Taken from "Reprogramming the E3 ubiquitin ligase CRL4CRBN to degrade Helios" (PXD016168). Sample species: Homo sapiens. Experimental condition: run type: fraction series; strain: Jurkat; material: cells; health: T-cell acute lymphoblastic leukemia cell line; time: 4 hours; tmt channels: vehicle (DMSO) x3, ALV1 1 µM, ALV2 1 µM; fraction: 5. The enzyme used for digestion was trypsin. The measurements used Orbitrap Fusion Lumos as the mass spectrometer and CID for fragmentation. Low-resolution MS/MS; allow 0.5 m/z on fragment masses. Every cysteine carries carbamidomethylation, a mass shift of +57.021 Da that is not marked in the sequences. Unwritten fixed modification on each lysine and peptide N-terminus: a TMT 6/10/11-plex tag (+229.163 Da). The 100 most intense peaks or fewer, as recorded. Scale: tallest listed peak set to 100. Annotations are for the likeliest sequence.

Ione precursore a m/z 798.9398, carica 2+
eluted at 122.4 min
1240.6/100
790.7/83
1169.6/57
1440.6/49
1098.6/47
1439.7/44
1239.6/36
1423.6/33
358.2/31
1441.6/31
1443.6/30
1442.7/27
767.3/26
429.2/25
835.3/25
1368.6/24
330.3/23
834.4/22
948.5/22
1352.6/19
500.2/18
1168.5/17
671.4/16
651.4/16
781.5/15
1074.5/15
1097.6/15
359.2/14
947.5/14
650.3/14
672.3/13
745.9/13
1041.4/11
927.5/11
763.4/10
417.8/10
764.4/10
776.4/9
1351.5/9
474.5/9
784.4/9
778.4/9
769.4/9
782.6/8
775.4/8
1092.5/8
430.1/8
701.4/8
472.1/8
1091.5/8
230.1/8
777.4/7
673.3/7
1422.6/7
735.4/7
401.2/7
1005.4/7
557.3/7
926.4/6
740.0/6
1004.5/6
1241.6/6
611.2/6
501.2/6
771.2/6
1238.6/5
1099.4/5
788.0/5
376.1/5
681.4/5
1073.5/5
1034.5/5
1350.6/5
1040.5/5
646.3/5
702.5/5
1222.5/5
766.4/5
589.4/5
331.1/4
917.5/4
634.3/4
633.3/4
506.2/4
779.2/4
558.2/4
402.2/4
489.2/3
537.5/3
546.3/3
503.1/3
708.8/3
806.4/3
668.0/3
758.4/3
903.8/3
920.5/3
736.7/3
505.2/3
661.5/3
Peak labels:
359.2: y3
506.2: y4
650.3: y6
763.4: y7
926.4: y8
1040.5: y9
1097.6: y10
1168.5: y11
1239.6: y12
358.2: b1
429.2: b2
500.2: b3
557.3: b4
671.4: b5
834.4: b6
947.5: b7
1004.5: b8
1091.5: b9
1238.6: b10
1351.5: b11
1422.6: b12
489.2: y4-NH3
633.3: y6-NH3
1222.5: y12-NH3
1073.5: b9-H2O
1074.5: b9-NH3
330.3: a1
401.2: a2
806.4: a6
790.7: precursor-NH3++
430.1: b2 13C
501.2: b3 13C
Rank 1: QAAGNYIGSFLAR
P(correct): 99%
Mods: only the fixed ones
Molecular formula: C69[13C]4H114N19[15N]O20
Monoisotopic mass: 1595.8623 Da
Error: +1.7 ppm
Matched intensity: 34%
Cleavages seen: 12 of 12
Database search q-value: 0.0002
Residues whose order the peaks leave open: none